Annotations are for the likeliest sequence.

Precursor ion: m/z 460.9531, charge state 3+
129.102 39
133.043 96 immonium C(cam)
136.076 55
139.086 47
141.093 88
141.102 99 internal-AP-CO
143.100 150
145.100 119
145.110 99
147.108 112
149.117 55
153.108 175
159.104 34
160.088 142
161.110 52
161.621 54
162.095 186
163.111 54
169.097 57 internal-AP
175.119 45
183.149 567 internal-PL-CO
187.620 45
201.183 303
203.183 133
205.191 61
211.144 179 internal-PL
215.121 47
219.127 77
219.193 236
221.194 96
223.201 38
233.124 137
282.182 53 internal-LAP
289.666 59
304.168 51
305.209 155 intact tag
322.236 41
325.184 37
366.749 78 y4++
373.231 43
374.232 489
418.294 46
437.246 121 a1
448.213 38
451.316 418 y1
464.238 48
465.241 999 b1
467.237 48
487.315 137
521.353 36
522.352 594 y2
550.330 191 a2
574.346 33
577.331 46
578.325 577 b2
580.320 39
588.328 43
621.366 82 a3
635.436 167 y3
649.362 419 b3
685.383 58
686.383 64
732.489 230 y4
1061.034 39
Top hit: (+304.21)-C(+57.02)LAPLAK(+304.21)
Confidence in the match: very strong
Competing matches: none in contention
Error: -3.3 ppm; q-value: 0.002

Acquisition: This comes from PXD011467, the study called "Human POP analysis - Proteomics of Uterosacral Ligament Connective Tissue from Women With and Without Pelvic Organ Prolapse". In terms of species, the sample is from Homo sapiens. Sample conditions: material: uterosacral ligament connective tissue. The digest was prepared with trypsin. Recorded on Q Exactive.